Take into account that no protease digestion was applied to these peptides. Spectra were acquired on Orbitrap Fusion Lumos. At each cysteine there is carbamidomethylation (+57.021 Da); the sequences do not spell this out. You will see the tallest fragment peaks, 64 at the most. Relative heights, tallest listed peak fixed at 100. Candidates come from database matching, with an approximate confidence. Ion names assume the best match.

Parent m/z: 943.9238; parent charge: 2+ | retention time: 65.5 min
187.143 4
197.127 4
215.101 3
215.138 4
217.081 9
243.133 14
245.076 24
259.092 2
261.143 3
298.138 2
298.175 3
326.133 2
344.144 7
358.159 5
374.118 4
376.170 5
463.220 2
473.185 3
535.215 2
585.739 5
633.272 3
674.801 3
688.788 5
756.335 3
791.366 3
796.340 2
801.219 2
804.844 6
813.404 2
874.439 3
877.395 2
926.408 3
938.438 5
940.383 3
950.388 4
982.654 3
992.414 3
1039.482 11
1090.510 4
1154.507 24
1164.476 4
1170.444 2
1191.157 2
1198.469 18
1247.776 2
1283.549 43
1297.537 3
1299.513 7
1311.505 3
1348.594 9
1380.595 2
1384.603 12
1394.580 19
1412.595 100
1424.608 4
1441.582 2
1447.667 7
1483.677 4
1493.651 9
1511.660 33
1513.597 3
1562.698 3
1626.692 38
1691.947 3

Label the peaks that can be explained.
y2 +EL 261.143
y3 +D 376.170
y12 1424.608
b2 +LT 215.138
b4 +TM[Oxidation] 463.220
b7 +GDR 791.366
b8 +F 938.438
b9 +T 1039.482
b10 +D 1154.507
b11 +E 1283.549
b12 +E 1412.595
b13 +V 1511.660
b13^2+ 756.335
b14 +D 1626.692
y2-H2O 243.133
y3-H2O 358.159
b2-H2O 197.127
b3-H2O 298.175
b8-CH4SO 874.439
b10-CH4SO 1090.510
b11-H2O^2+ 633.272
b12-CH4SO 1348.594
b12-H2O 1394.580
b13-CH4SO 1447.667
b13-H2O 1493.651
b14-CH4SO 1562.698
b14-H2O^2+ 804.844
a2 187.143
a12 1384.603
internal VD 215.101
internal TD 217.081
internal DE 245.076
internal EE 259.092
internal EVD-H2O 326.133
internal EVD 344.144
internal DEE 374.118
internal DEEV 473.185

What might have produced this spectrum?
- LTTM[Oxidation]GDRFTDEEVDEL [0.99]

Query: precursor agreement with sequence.
Error in ppm: +4.2 (calculated m/z 943.9198).

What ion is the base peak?
m/z 1412.595 = b12; the first 12 residues (LTTMGDRFTDEE), charge 1+.

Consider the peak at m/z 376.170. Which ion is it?
m/z 376.170 = y3; the last 3 residues (DEL), charge 1+.